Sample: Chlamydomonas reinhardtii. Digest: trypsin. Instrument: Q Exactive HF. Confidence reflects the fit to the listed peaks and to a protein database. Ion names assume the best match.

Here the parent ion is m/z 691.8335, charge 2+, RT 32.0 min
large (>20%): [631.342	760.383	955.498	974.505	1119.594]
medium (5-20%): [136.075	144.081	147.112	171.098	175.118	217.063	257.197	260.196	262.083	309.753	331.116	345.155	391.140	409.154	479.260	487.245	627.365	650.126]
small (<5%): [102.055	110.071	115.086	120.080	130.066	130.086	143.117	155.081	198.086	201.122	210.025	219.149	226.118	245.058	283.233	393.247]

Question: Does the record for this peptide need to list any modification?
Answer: Yes (oxidation on M1).

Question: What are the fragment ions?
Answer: 147.112 y1 | 260.196 y2 | 631.342 y6 | 760.383 y7 | 974.505 y9 | 262.083 b2 | 409.154 b3 | 130.086 y1-NH3 | 198.086 b2-CH4SO | 245.058 b2-NH3 | 345.155 b3-CH4SO | 391.140 b3-H2O | 102.055 imm E | 120.080 imm F

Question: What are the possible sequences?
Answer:
1. M[+15.9949]NFTIEGADQLK, probability 99%